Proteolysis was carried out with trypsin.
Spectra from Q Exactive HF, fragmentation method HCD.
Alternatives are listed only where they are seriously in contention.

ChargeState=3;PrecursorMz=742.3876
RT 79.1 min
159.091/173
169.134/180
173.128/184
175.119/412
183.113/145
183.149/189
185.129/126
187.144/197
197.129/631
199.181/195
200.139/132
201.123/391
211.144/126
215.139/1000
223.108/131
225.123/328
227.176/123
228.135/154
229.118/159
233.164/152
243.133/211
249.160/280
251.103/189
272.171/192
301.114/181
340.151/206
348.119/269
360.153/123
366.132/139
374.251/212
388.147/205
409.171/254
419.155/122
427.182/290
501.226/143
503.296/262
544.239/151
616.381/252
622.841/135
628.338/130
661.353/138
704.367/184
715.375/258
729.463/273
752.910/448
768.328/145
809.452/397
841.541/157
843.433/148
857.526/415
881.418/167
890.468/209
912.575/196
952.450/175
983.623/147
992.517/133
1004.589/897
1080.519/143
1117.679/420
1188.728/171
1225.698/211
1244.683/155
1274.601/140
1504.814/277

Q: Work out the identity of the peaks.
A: 175.12 y1 +R, 374.25 y3 +AK, 503.30 y4 +E, 616.38 y5 +L, 729.46 y6 +L, 857.53 y7 +Q, 1004.59 y8 +F, 1117.68 y9 +L, 1504.81 y13, 752.91 y13^2+, 809.45 y14^2+ +I, 243.13 b2 +EI, 225.12 b2-H2O, 340.15 b3-H2O, 427.18 b4-H2O, 215.14 a2, 173.13 int IS-CO, 183.11 int IS-H2O, 185.13 int AL, 199.18 int LL-CO, 200.14 int AK, 201.12 int IS, 223.11 int SY-CO, 227.18 int LL, 229.12 int ID, 251.10 int SY, 301.11 int DNA, 348.12 int DSY-H2O, 366.13 int DSY, 388.15 int SDNA

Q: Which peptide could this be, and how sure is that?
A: EIDSYISDNALFQLLEAKR (very strong, 99%)

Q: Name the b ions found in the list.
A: b2.

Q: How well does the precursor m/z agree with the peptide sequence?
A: We calculate m/z 742.3865, so the error is +1.5 ppm.

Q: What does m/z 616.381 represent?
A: The ion y5 gives the peak at m/z 616.381; it corresponds to the last 5 residues (LEAKR), charge 1+.

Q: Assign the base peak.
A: The ion at m/z 215.139 is a2, corresponding to the first 2 residues (EI), charge 1+, minus CO.